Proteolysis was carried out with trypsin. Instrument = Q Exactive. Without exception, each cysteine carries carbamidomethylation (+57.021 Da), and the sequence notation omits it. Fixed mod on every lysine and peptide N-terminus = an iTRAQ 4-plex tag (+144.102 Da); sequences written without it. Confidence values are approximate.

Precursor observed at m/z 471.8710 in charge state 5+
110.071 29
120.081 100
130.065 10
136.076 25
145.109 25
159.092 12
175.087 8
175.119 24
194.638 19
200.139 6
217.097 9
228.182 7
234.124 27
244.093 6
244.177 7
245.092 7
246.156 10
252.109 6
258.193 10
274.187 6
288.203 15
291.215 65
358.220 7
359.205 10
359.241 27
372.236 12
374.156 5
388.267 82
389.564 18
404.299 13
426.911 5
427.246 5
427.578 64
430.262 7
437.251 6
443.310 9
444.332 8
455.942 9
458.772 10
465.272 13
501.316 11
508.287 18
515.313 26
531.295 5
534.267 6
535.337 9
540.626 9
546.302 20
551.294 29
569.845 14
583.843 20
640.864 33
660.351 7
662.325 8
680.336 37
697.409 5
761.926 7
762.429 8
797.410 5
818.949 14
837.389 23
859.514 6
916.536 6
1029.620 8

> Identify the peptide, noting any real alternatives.
1) VIDKDGIHNLENIAFPK [0.99]

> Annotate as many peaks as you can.
291.215 [y1 +K]; 388.267 [y2 +P]; 194.638 [y2(2+)]; 535.337 [y3 +F]; 244.177 [b1 +V]; 859.514 [b5]; 430.262 [b5(2+)]; 916.536 [b6 +G]; 458.772 [b6(2+)]; 1029.620 [b7 +I]; 515.313 [b7(2+)]; 583.843 [b8(2+) +H]; 389.564 [b8(3+)]; 640.864 [b9(2+) +N]; 427.578 [b9(3+)]; 697.409 [b10(2+) +L]; 465.272 [b10(3+)]; 761.926 [b11(2+) +E]; 508.287 [b11(3+)]; 818.949 [b12(2+) +N]; 546.302 [b12(3+)]; 274.187 [y1-17]; 244.093 [int. EN]; 252.109 [int. HN]; 501.316 [int. IDK]; 110.071 [Imm-H]; 120.081 [Imm-F]; 145.109 [intact tag]; 762.429 [b11(2+) iso1]